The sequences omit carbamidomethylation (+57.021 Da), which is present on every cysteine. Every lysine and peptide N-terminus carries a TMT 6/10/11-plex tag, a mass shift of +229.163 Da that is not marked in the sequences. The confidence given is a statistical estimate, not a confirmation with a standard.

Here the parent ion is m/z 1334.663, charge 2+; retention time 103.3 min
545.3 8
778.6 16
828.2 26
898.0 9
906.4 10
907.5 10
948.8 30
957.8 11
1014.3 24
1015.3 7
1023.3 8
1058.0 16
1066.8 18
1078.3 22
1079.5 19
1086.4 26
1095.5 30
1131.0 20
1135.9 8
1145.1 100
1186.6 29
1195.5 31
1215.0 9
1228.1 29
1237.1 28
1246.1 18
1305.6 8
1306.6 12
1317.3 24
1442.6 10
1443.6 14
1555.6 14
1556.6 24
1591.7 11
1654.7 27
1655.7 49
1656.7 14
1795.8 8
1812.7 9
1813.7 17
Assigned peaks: 1014.3 [y10+] | 545.3 [b3+] | 906.4 [b6+] | 1078.3 [b8+] | 1305.6 [b10+] | 1442.6 [b11+] | 1555.6 [b12+] | 1654.7 [b13+] | 1812.7 [b15+] | 1145.1 [b20++] | 1195.5 [b21++] | 1795.8 [b15-NH3+] | 1015.3 [y10+ 13C]
Proposed peptide: LTTPTYGDLNHLVSATMSGVTTC
Reliability: almost certain, 99%
Theoretical neutral mass: 2667.3087 Da | Intensity explained: 35% | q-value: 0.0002 | Precursor neutral mass: 2667.311 Da | Order not shown by the fragments: L1-T3, P4-Y6, G7-D8, L9-N10, S14-A15, T16-V20, T22-C23

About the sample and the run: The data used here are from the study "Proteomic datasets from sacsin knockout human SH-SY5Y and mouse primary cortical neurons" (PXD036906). Sampled organism(s): Mus musculus. enzyme=trypsin. For these spectra the fragmentation method was CID. The fragment scans are low resolution (about ±0.5 m/z).